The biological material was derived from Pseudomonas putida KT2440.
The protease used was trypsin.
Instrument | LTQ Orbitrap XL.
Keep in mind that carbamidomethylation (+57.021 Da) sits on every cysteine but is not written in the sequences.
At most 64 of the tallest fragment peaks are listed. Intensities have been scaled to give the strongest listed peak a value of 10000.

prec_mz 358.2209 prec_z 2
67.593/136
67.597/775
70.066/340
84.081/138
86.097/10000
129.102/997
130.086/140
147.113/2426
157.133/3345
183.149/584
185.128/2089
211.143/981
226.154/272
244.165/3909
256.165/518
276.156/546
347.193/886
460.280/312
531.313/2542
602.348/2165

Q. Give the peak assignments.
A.
mz,ion
147.113,y1 +K
276.156,y2 +E
347.193,y3 +A
460.280,y4 +L
531.313,y5 +A
602.348,y6 +A
185.128,b2 +LA
256.165,b3 +A
129.102,y1-H2O
130.086,y1-NH3
157.133,a2
84.081,K-NH3 immonium
86.097,L/I immonium

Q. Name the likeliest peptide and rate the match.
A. LAALAEK
Conf.: 85%
Alternative assignments: IAALAEK 10%
Mass alone cannot separate the I and L versions.

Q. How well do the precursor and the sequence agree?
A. -0.5 ppm, based on a calculated m/z of 358.2211.

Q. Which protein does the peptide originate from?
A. Orotidine 5'-phosphate decarboxylase (pyrF, Q88LW2), residues 145 to 151.

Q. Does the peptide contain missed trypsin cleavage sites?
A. None were missed.

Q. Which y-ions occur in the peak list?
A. y1, y2, y3, y4, y5 and y6.